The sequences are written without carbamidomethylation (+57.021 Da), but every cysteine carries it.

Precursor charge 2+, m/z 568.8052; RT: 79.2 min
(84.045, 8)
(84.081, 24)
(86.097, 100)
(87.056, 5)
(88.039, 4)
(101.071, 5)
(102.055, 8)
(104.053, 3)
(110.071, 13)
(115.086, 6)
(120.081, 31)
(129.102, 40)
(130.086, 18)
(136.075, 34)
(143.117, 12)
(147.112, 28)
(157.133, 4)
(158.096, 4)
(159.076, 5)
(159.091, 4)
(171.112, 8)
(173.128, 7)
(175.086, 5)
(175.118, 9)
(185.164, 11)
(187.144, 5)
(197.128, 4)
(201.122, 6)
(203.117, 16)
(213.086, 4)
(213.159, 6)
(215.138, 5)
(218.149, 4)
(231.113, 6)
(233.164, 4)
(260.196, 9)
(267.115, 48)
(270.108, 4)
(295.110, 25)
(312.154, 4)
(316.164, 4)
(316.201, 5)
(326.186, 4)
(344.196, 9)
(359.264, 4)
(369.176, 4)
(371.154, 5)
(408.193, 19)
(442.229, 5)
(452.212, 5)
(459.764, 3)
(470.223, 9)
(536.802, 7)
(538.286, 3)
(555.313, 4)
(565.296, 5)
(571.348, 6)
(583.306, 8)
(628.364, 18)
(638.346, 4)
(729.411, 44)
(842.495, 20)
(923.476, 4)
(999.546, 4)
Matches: {"M[Oxidation]FITGPDVIK": "very high"}
Modifications: oxidation on M1
Monoisotopic mass: 1135.5947 Da
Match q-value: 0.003
Order not fixed by the main ion series: M1-F2, P6-D7
Peak labels:
(84.045, 8) n/a
(84.081, 24) K-NH3 immonium
(86.097, 100) L/I immonium
(87.056, 5) n/a
(88.039, 4) D immonium
(101.071, 5) n/a
(102.055, 8) n/a
(104.053, 3) M immonium
(110.071, 13) n/a
(115.086, 6) n/a
(120.081, 31) F immonium
(129.102, 40) y1-H2O
(130.086, 18) y1-NH3
(136.075, 34) n/a
(143.117, 12) n/a
(147.112, 28) y1
(157.133, 4) n/a
(158.096, 4) n/a
(159.076, 5) int. TG
(159.091, 4) n/a
(171.112, 8) n/a
(173.128, 7) n/a
(175.086, 5) n/a
(175.118, 9) n/a
(185.164, 11) int. VI-CO
(187.144, 5) int. IT-CO
(197.128, 4) int. IT-H2O
(201.122, 6) n/a
(203.117, 16) n/a
(213.086, 4) int. PD
(213.159, 6) int. VI
(215.138, 5) int. IT
(218.149, 4) n/a
(231.113, 6) b2-CH4SO
(233.164, 4) n/a
(260.196, 9) y2
(267.115, 48) a2
(270.108, 4) int. GPD
(295.110, 25) b2
(312.154, 4) int. PDV
(316.164, 4) n/a
(316.201, 5) n/a
(326.186, 4) n/a
(344.196, 9) b3-CH4SO
(359.264, 4) y3
(369.176, 4) int. GPDV
(371.154, 5) int. TGPD
(408.193, 19) b3
(442.229, 5) n/a
(452.212, 5) n/a
(459.764, 3) n/a
(470.223, 9) n/a
(536.802, 7) precursor-CH4SO 2+
(538.286, 3) n/a
(555.313, 4) n/a
(565.296, 5) n/a
(571.348, 6) y5
(583.306, 8) n/a
(628.364, 18) y6
(638.346, 4) n/a
(729.411, 44) y7
(842.495, 20) y8
(923.476, 4) n/a
(999.546, 4) n/a

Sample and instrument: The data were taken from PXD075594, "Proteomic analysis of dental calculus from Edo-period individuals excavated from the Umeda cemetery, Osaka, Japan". Conditions of this sample: organism: Homo sapiens; material: dental calculus (archaeological). The proteins had been digested by trypsin. The instrument in this experiment was Q Exactive Plus; ions were fragmented by HCD.